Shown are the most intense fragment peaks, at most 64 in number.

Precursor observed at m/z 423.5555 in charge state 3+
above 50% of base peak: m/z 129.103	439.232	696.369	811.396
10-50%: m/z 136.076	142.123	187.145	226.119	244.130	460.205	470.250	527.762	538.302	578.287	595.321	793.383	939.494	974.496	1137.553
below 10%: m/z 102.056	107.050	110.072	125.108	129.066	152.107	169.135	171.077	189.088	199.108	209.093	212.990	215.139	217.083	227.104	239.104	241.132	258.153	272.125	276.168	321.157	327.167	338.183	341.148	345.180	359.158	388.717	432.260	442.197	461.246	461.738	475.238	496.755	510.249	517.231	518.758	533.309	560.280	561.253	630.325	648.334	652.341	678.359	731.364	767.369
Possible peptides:
1) LTDKDTGVTRY [99%]
Modifications: none | Molecular formula: C54H89N15O20 | Calculated monoisotopic mass: 1267.6408 Da | Precursor mass error: +3.0 ppm | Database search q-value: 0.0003 | Protein match: MAP kinase-activating death domain protein (MADD, Q8WXG6) | Taxon: Homo sapiens | Order taken from the database: R10-Y11
Assignments: Imm-Y at 136.076, a2 at 187.145, TD-CO internal at 189.088, b2 at 215.139, TD internal at 217.083, DK internal at 244.130, y2-NH3 at 321.157, TDK-H2O internal at 327.167, y2 at 338.183, TDK internal at 345.180, DKD internal at 359.158, y3 at 439.232, TDKD internal at 460.205, y8-H2O++ at 461.246, y8-NH3++ at 461.738, y8++ at 470.250, y9-H2O++ at 518.758, y9++ at 527.762, y4 at 538.302, y10++ at 578.287, y5 at 595.321, y6-H2O at 678.359, y6 at 696.369, b7 at 731.364, y7-H2O at 793.383, y7 at 811.396, y8 at 939.494, y10-H2O at 1137.553

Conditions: Species of origin: Homo sapiens. Conditions of this sample: extract: MHC class I immunoprecipitated peptides. Prep note: protease digestion skipped. Instrument used: orbitrap.